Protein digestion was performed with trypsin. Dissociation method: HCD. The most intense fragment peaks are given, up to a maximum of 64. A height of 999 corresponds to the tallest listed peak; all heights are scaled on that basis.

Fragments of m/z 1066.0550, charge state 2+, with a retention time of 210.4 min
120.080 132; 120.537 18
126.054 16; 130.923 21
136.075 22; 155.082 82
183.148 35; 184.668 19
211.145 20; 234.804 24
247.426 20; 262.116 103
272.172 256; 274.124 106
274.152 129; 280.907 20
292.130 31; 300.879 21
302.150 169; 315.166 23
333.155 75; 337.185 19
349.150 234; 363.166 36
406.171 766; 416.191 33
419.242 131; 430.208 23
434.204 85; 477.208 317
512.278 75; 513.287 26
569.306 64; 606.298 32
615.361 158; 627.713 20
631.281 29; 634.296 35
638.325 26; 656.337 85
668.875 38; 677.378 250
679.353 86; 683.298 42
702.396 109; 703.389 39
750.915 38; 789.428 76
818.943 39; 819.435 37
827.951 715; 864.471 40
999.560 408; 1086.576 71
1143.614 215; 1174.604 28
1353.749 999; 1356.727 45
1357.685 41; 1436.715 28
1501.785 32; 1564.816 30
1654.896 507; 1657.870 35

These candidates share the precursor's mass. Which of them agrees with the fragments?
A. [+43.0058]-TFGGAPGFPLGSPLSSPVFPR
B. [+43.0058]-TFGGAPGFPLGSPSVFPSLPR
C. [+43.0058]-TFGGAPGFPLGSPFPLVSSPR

Option A: [+43.0058]-TFGGAPGFPLGSPLSSPVFPR.

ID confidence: 0.99
Labelled peaks:
y2 272.172
y3 419.242
y5 615.361
y6 702.396
y7 789.428
y9 999.560
y11 1143.614
y13 1353.749
y13(2+) 677.378
y14(2+) 750.915
y16 1654.896
y16(2+) 827.951
b2 292.130
b3 349.150
b4 406.171
b5 477.208
b7 631.281
y16-H2O(2+) 818.943
y16-NH3(2+) 819.435
internal PG 155.082
internal PL-CO 183.148
internal PL 211.145
internal FGG 262.116
internal PGF 302.150
internal FGGA 333.155
internal PGFPLG 569.306
imm. F 120.080